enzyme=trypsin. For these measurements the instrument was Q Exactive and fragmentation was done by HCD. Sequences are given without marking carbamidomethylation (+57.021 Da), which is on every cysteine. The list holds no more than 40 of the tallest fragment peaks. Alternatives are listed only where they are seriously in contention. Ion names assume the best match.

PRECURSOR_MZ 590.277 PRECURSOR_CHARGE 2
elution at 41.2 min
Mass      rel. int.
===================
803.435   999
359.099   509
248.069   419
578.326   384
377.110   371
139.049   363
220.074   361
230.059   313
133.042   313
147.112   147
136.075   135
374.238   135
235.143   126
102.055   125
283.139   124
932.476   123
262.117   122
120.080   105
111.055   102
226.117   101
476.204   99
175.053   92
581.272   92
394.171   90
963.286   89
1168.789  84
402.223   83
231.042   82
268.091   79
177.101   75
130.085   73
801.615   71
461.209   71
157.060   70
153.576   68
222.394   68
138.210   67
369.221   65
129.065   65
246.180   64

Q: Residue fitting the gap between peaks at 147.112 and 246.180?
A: A gap of 99.068 fits valine (V), residue mass 99.068.

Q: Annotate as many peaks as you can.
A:
  147.11 y1 +K
  246.18 y2 +V
  374.24 y4 +GA
  578.33 y6 +GF
  803.44 y8 +PQ
  402.22 y8^2
  932.48 y9 +E
  248.07 b2 +CS
  377.11 b3 +E
  130.09 y1-NH3
  230.06 b2-H2O
  359.10 b3-H2O
  133.04 a1
  220.07 a2
  581.27 parent-H2O^2
  129.07 internal GA
  226.12 internal PQ
  262.12 internal GFG
  283.14 internal PQG
  102.06 immonium E
  120.08 immonium F

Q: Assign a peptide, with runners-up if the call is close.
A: CSEPQGFGAVK
Estimated confidence: 99%

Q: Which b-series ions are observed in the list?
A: b2 and b3.

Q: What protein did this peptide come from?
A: Bm5274 (Bm5274, A0A0H5S905), residues 274 to 284 (not unique: other genes encoding it, 1).